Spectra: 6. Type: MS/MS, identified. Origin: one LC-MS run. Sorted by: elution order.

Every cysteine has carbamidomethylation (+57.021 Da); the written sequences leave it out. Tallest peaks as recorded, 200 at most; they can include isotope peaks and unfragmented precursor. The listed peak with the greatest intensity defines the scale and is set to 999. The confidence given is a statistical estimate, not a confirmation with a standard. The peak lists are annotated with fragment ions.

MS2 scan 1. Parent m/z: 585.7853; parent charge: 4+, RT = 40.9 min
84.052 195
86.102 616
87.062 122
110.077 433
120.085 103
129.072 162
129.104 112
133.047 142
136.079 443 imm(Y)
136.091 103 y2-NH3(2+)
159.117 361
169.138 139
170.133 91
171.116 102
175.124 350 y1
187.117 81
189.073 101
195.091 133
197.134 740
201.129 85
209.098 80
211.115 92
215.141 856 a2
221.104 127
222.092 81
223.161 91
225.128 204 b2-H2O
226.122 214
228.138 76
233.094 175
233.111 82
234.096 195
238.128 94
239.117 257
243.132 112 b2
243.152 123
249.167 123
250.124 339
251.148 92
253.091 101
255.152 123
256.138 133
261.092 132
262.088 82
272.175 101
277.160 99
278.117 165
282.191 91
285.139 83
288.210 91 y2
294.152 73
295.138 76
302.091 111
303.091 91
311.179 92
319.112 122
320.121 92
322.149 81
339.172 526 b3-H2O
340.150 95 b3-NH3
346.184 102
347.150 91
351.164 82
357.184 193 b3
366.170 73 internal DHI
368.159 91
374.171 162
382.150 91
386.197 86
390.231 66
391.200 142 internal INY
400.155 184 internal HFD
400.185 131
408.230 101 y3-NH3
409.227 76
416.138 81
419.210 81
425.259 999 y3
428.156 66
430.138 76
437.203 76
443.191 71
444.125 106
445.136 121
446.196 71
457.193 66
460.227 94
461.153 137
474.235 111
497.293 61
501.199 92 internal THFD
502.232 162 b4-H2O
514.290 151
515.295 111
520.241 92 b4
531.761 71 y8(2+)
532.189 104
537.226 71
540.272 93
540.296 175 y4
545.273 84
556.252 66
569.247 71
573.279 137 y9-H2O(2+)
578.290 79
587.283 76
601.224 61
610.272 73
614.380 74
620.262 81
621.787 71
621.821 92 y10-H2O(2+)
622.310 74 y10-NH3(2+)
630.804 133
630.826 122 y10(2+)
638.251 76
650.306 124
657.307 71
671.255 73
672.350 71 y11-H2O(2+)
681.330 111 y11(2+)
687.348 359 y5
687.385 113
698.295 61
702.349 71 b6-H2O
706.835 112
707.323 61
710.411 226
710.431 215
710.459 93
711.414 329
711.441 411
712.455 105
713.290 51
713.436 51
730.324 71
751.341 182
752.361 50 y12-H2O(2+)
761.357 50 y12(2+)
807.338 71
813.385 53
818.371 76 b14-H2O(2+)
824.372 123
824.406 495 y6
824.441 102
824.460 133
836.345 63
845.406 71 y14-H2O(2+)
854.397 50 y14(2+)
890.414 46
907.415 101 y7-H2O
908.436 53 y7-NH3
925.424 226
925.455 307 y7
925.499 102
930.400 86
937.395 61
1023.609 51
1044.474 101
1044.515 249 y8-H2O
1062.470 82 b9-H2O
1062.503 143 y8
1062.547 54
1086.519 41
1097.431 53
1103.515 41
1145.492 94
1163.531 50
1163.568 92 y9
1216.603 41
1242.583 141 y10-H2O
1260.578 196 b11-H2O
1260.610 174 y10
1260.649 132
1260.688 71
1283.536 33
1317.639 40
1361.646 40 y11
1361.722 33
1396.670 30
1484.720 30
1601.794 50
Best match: EINYLSVCTPTHTHFDHIR
Match confidence: 0.99

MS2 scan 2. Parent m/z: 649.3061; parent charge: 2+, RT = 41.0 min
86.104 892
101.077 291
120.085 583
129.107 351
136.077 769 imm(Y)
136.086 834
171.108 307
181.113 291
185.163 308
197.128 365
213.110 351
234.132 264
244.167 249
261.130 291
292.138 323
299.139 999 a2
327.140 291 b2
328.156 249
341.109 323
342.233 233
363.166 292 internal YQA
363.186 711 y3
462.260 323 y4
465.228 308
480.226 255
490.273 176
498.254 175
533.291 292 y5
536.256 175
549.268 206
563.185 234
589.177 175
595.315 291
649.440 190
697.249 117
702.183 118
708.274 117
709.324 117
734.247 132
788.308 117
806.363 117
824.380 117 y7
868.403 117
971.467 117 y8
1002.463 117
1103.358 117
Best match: YYFYQAVSEK
Match confidence: 0.90

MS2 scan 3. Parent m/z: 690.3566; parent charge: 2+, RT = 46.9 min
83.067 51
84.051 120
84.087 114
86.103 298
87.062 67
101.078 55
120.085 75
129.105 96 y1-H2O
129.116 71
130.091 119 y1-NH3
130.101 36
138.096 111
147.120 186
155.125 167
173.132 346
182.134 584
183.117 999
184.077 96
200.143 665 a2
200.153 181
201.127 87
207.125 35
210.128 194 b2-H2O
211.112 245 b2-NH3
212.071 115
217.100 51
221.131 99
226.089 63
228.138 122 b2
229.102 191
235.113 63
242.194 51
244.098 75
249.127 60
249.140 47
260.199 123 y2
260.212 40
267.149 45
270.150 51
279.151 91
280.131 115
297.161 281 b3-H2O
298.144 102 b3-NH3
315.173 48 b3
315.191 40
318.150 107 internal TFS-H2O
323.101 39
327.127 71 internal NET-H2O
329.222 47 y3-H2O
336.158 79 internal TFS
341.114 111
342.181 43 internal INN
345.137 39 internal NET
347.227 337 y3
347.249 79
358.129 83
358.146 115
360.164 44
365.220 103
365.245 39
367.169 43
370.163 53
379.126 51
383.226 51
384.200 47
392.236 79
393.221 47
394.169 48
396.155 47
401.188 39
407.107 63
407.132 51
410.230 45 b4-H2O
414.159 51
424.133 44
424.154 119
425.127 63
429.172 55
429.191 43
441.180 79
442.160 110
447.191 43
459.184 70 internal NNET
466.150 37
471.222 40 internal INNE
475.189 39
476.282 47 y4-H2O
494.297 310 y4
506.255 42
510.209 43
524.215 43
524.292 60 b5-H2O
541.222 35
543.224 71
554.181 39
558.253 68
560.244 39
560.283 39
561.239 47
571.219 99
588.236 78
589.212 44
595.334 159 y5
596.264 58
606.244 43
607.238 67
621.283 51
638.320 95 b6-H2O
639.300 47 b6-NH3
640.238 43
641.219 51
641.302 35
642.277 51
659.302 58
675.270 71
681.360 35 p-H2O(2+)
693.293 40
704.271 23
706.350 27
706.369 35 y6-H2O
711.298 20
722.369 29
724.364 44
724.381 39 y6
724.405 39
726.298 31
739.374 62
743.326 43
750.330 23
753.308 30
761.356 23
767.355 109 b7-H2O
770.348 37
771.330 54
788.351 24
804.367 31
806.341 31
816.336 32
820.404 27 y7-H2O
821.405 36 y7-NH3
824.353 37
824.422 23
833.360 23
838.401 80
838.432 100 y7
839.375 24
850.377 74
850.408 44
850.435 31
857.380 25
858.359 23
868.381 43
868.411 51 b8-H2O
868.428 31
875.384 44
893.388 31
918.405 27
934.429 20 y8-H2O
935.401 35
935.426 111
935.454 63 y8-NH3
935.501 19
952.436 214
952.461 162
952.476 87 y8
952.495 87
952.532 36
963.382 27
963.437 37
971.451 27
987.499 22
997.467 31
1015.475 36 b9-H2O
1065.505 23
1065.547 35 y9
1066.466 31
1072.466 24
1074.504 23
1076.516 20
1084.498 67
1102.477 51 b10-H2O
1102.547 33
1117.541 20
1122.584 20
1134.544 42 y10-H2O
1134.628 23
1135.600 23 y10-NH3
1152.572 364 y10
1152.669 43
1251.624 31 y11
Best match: QVSINNETFSLK
Match confidence: 0.99

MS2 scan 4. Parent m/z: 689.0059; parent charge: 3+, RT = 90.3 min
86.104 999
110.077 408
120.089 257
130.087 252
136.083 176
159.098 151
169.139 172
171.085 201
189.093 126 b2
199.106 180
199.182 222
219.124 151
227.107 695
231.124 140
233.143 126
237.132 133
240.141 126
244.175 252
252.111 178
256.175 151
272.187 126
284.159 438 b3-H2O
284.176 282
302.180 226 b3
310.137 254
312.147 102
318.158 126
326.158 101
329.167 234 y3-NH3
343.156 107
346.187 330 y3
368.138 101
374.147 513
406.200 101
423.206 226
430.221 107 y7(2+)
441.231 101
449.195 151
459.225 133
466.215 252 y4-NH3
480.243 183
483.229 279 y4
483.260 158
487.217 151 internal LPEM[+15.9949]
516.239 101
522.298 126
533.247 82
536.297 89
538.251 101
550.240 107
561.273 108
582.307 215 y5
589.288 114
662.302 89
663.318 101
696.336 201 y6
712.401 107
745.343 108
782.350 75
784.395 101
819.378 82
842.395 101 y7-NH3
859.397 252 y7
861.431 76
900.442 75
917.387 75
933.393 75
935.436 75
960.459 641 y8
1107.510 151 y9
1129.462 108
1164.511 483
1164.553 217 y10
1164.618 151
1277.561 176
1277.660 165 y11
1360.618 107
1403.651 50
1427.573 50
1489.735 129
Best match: STILPEM[+15.9949]IGFTYNVHNGR
Match confidence: 0.99

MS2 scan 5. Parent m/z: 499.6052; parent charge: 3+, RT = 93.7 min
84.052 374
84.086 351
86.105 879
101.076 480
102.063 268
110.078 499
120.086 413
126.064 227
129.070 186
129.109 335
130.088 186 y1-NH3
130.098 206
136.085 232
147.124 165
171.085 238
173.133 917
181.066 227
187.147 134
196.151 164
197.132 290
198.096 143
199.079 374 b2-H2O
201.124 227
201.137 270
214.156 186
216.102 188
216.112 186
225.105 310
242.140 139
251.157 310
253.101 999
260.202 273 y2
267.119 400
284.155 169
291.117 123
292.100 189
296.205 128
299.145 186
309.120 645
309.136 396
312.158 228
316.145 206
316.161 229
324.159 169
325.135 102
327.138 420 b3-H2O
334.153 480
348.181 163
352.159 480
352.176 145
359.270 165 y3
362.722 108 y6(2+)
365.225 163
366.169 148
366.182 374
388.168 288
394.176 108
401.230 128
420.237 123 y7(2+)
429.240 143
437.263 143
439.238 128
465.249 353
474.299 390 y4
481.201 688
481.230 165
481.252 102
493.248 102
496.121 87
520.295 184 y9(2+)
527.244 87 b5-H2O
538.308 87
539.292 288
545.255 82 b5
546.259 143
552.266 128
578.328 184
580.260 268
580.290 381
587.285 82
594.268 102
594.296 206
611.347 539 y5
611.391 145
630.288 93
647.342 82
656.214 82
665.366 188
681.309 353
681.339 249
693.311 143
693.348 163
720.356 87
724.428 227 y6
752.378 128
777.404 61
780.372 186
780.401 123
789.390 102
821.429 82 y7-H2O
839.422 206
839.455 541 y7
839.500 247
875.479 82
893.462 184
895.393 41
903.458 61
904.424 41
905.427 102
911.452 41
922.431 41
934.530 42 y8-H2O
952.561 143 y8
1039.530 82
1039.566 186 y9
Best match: ESQISLDIHDVIK
Match confidence: 0.90

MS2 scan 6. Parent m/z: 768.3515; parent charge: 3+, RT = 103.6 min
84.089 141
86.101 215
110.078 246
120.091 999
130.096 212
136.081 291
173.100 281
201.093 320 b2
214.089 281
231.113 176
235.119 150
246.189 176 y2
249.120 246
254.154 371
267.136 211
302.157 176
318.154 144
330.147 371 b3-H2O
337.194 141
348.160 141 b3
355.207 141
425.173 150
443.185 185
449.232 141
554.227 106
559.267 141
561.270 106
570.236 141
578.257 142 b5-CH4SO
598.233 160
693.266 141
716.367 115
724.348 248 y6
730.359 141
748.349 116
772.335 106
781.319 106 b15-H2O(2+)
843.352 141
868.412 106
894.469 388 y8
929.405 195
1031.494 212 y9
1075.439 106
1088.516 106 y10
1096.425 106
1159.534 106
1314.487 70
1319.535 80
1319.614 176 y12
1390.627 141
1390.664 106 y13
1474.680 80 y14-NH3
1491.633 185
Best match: EAFFM[+15.9949]GITACAGHGLNYSNVK
Match confidence: 0.90

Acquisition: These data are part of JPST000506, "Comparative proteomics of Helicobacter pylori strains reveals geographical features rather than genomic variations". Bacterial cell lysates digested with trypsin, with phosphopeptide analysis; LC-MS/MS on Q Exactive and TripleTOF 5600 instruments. Protease: trypsin.